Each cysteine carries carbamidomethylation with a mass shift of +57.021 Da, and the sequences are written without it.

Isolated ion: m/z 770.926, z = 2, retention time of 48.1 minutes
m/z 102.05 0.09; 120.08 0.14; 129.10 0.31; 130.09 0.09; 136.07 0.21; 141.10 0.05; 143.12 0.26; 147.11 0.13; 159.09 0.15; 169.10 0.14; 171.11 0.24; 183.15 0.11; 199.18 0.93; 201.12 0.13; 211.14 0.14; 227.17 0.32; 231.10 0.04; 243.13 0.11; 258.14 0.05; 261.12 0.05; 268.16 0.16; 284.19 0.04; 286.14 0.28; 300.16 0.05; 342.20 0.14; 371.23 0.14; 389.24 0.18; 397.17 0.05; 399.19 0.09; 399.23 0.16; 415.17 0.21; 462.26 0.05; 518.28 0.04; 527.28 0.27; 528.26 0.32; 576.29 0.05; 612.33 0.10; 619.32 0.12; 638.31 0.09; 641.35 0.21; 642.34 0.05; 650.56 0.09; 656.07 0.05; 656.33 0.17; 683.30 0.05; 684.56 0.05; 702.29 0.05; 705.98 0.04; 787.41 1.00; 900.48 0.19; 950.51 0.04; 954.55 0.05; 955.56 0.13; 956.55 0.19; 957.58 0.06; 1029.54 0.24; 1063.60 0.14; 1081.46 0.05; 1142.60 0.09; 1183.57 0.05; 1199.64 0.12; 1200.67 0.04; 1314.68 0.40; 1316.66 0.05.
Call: IIDGLEIPATEKEL
Estimated probability: 99%
Modified residues: none; Formula: C69H117N15O24; Monoisotopic mass: 1539.8396 Da; Share of listed intensity explained: 62%; Protein: ABC transporter guanosine-binding protein NupN (nupN, O05252); Protein positions: 340-353; Organism: Bacillus subtilis
Peak labels: Imm-E = 102.05, internal PA-28 = 141.10, internal GL-28 = 143.12, internal PA = 169.10, internal GL = 171.11, internal IP-28 = 183.15, a2 = 199.18, internal IP = 211.14, b2 = 227.17, internal TE = 231.10, y2-18 = 243.13, internal EK = 258.14, internal IDG = 286.14, internal GLE = 300.16, b3 = 342.20, y3-18 = 371.23, y3 = 389.24, internal PATE = 399.19, b4 = 399.23, y4 = 518.28, internal PATEK = 527.28, y5 = 619.32, b6 = 641.35, internal PATEKE = 656.33, y7 = 787.41, y9 = 1029.54, y11 = 1199.64, y12 = 1314.68

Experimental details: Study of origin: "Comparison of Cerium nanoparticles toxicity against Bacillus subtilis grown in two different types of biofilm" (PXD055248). The analysed material came from Bacillus subtilis. The study compares the proteome of Bacillus subtilis grown in two biofilm modes, pellicle biofilm and swarming, and the bacterial response to cerium oxide and SiO2 nanoparticles at high and low concentrations in each mode. Shotgun proteomics was used to find differences linked to growth mode, such as sporulation, and to nanoparticle exposure, such as iron homeostasis. Experimental condition: strain: NCIB3610. Proteins were subjected to digestion with trypsin. Acquisition instrument: Q Exactive.